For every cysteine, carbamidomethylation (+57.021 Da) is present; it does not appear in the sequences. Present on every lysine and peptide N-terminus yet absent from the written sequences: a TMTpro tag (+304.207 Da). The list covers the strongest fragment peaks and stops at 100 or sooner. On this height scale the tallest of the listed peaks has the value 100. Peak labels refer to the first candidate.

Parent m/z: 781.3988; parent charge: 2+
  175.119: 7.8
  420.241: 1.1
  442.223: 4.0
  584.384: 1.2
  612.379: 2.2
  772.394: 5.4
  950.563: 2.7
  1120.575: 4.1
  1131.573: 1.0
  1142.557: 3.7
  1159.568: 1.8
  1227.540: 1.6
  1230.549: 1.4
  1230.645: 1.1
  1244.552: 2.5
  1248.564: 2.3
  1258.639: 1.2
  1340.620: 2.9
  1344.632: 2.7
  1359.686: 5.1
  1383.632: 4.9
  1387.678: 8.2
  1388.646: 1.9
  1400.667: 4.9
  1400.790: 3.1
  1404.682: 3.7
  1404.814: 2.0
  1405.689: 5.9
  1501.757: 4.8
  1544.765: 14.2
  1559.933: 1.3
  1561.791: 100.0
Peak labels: [(175.119, "y1 +R"), (1120.575, "y10"), (442.223, "b1 +D(+21.98)"), (1159.568, "b8"), (1258.639, "b9 +V"), (1387.678, "b10 +E"), (1131.573, "a8"), (1230.645, "a9"), (1359.686, "a10"), (772.394, "parent-H2O++"), (1561.791, "parent")]
Shortlist:
#1 DQVANSAFVER and a sodium ion in place of a proton (+21.982 Da), position not fixed by the fragments	40%
Measured neutral mass: 1560.783 Da

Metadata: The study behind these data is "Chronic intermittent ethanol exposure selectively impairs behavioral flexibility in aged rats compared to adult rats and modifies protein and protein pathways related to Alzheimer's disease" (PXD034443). Organism of origin: Rattus norvegicus. The sample was digested using trypsin. Instrument of acquisition: Q Exactive HF.